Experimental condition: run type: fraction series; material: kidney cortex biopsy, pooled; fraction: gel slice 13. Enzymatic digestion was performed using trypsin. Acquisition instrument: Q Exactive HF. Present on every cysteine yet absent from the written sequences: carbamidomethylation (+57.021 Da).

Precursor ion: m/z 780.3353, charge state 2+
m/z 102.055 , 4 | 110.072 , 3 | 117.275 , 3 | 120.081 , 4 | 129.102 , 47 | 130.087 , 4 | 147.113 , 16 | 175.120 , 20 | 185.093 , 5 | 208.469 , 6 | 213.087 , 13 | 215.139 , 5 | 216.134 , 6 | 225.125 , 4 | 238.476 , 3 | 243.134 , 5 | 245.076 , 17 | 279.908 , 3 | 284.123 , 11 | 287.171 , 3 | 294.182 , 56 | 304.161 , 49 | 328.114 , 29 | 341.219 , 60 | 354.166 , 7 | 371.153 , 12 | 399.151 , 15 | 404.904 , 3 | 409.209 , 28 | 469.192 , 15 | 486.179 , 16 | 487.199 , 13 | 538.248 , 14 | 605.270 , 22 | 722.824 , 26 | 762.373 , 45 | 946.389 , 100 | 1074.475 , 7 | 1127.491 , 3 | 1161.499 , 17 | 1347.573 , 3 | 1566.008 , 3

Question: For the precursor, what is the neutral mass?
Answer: 1558.656 Da, obtained as 2 × (m/z − 1.00728).

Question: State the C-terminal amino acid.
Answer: Arginine, R.

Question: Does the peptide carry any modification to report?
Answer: Modifications to report: none.

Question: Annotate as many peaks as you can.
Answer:
102.055	imm. E
175.120	y1+
185.093	a2+
213.087	b2+
216.134	SK internal
245.076	ED internal
284.123	PDA internal
287.171	ASK internal
304.161	y2+
328.114	b3+
371.153	a4+
399.151	b4+
469.192	b9-H2O++
486.179	b5+
605.270	y4+
722.824	y12++
946.389	y7+
1074.475	y8+
1161.499	y9+
1347.573	y11+

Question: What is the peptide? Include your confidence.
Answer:
1. DPDASKPEDWDER (very high)

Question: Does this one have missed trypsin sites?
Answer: The peptide contains none.